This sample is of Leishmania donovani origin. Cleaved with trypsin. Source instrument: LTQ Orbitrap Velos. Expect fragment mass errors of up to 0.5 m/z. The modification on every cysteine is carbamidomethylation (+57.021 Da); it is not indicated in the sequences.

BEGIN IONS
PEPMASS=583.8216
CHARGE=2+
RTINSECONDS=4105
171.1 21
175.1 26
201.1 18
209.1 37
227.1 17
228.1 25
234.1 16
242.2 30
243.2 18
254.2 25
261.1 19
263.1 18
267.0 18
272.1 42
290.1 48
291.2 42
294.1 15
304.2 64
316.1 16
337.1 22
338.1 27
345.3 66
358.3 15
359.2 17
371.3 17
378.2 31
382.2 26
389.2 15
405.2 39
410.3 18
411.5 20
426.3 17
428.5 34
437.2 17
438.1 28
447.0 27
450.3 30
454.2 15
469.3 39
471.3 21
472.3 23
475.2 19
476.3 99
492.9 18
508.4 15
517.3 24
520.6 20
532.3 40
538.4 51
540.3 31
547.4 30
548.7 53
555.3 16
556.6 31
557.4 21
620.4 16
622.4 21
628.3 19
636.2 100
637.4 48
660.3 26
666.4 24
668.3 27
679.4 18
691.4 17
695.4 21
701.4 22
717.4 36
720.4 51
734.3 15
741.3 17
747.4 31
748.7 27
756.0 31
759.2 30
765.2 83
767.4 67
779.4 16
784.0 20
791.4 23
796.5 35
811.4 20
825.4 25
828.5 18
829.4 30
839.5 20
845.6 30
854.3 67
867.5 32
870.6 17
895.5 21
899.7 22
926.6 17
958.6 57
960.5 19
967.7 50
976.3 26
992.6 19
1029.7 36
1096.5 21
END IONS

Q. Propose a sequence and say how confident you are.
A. HALQGLSDGLR (prob. 99%)

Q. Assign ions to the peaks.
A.
  175.1 y1
  209.1 b2
  294.1 a3
  304.2 b3-H2O
  345.3 y3
  359.2 y7^2
  450.3 b4
  547.4 y5
  620.4 b6
  660.3 y6
  717.4 y7
  828.5 y8-NH3
  845.6 y8
  958.6 y9
  992.6 b10
  1029.7 y10

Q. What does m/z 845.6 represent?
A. Ion: y8. m/z: 845.6. Corresponds to the last 8 residues (QGLSDGLR), charge 1+.

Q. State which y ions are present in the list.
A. y1, y3, y5, y6, y7, y8, y9 and y10.

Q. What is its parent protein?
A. DnaJ domain family protein (CGC21_12045, E9BMH6), residues 109 to 119 (not unique: other genes encoding it, 2).

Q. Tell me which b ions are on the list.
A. b2, b4, b6 and b10.